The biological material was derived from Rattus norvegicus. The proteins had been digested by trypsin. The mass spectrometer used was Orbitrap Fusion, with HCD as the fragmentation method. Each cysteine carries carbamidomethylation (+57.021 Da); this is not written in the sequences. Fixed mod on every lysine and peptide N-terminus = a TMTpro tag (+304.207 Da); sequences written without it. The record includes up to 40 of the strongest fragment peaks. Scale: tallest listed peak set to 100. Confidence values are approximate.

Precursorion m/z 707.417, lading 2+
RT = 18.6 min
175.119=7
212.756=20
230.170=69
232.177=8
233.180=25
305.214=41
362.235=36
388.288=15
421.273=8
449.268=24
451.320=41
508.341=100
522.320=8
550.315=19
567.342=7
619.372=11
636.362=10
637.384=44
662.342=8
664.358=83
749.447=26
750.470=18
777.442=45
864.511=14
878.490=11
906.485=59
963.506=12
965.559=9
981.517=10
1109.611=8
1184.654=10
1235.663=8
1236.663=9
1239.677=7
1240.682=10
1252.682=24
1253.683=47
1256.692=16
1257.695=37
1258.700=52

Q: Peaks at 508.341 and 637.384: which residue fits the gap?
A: The gap amounts to 129.043; the matching residue is glutamate (E) at residue mass 129.043.

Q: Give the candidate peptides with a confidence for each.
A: GSTNLEGK - 99%

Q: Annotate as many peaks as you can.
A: intact tag (305.214), b1 (362.235), a2 (421.273), b2 (449.268), y1 (451.320), y2 (508.341), a3 (522.320), b3 (550.315), y3-H2O (619.372), a4 (636.362), y3 (637.384), b4 (664.358), a5 (749.447), y4 (750.470), b5 (777.442), y5 (864.511), a6 (878.490), b6 (906.485), b7 (963.506), y6 (965.559)

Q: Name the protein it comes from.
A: Auxilin (Dnajc6, A0A8I6AMT9), residues 824 to 831.

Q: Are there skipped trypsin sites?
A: None present.

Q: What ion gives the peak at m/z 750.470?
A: The peak at m/z 750.470 belongs to y4, i.e. the last 4 residues (LEGK), charge 1+.

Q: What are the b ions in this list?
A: b1, b2, b3, b4, b5, b6 and b7.